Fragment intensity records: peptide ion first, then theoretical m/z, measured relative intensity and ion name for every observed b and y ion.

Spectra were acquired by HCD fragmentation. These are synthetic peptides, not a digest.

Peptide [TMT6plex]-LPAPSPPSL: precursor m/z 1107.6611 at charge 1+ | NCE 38
219.134=3 y2
316.187=19 y3
343.254=51 b1
413.239=100 y4
440.307=13 b2
500.271=3 y5
511.344=25 b3
597.324=6 y6
608.397=1 b4
668.361=2 y7
695.429=9 b5
765.414=3 y8

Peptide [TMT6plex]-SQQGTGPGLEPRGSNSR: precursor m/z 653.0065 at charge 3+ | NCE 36
175.119=16 y1
317.202=11 b1
387.204=100 y7^2
445.261=11 b2
520.247=11 y5
573.319=16 b3
585.305=5 y11^2
613.815=5 y12^2
630.341=11 b4
692.850=11 y14^2
731.389=16 b5
756.879=11 y15^2
773.401=5 y7
788.410=21 b6
820.909=11 y16^2
848.434=5 b15^2
891.950=11 b16^2
902.444=16 y8
942.484=16 b8
1055.568=16 b9
1184.611=26 b10

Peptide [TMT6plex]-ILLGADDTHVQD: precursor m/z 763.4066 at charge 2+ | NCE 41
134.045=2 y1
262.103=3 y2
343.254=34 b1
456.338=43 b2
498.231=3 y4
569.422=35 b3
583.324=3 b9^2
626.444=29 b4
697.481=16 b5
812.508=31 b6
927.535=100 b7
1028.583=51 b8

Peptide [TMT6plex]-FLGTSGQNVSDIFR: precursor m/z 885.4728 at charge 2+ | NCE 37
175.119=49 y1
322.187=12 y2
377.239=84 b1
435.271=100 y3
490.323=35 b2
518.265=3 y9^2
547.344=21 b3
550.298=8 y4
637.330=10 y5
648.392=22 b4
735.424=17 b5
736.399=9 y6
792.445=10 b6
850.442=8 y7
920.504=19 b7
978.500=4 y8
1034.547=24 b8
1035.522=20 y9
1122.554=16 y10
1133.615=8 b9
1220.647=3 b10
1223.601=10 y11
1280.623=43 y12
1335.674=29 b11
1393.707=34 y13
1448.758=4 b12

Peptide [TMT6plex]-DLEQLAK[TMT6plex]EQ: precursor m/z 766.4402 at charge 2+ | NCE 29
147.076=5 y1
345.197=100 b1
458.281=35 b2
587.324=57 b3
628.884=76 b7^2
633.377=31 y3
693.406=100 b8^2
704.414=47 y4
715.382=44 b4
817.498=23 y5
828.466=30 b5
899.504=22 b6
945.557=22 y6
1074.599=16 y7
1187.683=16 y8

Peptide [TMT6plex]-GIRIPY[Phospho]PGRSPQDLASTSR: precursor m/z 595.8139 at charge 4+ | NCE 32
175.119=14 y1
262.151=3 y2
278.692=100 b3^2
335.234=98 b4^2
400.276=3 b2
440.578=11 b9^3
450.231=11 y4
457.904=3 y13^3
469.588=9 b10^3
487.749=6 y9^2
505.275=5 b6^2
521.268=13 y5
544.626=6 b12^3
582.312=4 b8^2
582.968=82 b13^3
620.663=5 b14^3
634.352=51 y6
644.342=13 b15^3
673.352=4 b16^3
686.352=39 y13^2
736.045=4 b18^3
749.379=9 y7
856.394=100 y15^2
974.490=9 y9

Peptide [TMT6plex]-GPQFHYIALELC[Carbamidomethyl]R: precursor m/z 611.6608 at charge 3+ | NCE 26
175.119=10 y1
335.150=2 y2
398.719=100 b5^2
448.234=9 y3
480.250=89 b6^2
512.303=10 b3
536.792=42 b7^2
572.311=38 b8^2
577.276=14 y4
587.805=12 y9^2
628.853=8 b9^2
659.371=42 b4
690.360=25 y5
693.374=11 b10^2
749.916=2 b11^2
761.397=56 y6
796.430=11 b5
874.482=56 y7
959.494=1 b6
1037.545=36 y8
1174.604=2 y9